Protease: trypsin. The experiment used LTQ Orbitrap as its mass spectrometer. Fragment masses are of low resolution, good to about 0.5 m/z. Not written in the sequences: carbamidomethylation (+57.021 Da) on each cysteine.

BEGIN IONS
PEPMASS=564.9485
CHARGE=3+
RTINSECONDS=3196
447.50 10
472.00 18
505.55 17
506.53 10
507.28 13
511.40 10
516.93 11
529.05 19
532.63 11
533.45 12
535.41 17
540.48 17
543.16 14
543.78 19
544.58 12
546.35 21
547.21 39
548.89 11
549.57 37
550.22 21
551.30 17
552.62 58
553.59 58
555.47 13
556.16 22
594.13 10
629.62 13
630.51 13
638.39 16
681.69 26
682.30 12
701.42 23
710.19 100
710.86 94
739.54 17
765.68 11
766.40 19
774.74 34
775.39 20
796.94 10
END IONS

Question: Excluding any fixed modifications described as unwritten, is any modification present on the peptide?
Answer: Yes: a heavy SILAC label on R16.

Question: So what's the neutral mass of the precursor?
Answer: 1691.824 Da, i.e. (m/z − 1.00728) × 3.

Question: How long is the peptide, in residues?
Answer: Number of residues: 16.

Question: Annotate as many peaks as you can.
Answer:
507.28,y4
546.35,b6
638.39,y5 or y11++
710.19,y13++
766.40,y7
774.74,y14++

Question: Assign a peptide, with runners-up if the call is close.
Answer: SGEGSQHPFGAMNIVR[Label:13C(6)] (0.99)